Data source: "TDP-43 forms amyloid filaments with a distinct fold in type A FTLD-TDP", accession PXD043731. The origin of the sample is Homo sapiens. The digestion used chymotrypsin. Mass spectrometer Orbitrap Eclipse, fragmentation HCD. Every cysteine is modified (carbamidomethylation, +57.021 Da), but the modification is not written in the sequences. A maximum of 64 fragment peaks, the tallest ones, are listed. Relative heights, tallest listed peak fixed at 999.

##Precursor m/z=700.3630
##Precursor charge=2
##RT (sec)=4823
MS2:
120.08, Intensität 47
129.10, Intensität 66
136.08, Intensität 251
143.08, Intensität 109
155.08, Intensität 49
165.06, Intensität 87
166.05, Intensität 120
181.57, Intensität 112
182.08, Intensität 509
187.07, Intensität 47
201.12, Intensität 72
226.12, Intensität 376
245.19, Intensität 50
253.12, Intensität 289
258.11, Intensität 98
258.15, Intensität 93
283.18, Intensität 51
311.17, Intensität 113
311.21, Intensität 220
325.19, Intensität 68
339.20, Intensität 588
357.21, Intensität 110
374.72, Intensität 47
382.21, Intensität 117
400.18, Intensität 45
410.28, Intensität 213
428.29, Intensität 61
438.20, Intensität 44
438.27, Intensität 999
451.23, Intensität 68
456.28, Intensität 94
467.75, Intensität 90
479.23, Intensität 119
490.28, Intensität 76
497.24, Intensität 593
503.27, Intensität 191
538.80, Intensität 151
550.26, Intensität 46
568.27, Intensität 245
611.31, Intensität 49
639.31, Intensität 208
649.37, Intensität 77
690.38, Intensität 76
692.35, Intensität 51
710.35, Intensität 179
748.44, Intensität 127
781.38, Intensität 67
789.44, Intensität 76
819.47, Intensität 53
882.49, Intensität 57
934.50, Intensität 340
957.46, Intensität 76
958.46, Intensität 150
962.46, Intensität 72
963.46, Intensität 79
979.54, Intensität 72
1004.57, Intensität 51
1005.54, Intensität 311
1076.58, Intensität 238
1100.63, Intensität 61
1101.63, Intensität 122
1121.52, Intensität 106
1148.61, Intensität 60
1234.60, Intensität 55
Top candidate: PGALVPGGVADAAAAY [confident, 99%]
Mods: none | Precursor mass error: -2.1 ppm | Matched intensity: 62% | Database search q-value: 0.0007 | Organism: Homo sapiens | Observed mass: 1398.711 Da
Fragment ions:
  182.08 y1
  253.12 y2
  962.46 y11
  155.08 b2
  226.12 b3
  339.20 b4
  438.27 b5
  649.37 b8
  748.44 b9
  819.47 b10
  934.50 b11
  1005.54 b12
  1076.58 b13
  311.21 a4
  410.28 a5
  143.08 AA internal
  187.07 AD internal
  258.11 ADA internal
  311.17 VPGG internal
  382.21 PGGVA internal
  497.24 PGGVAD internal
  136.08 imm(Y)
  963.46 y11 iso1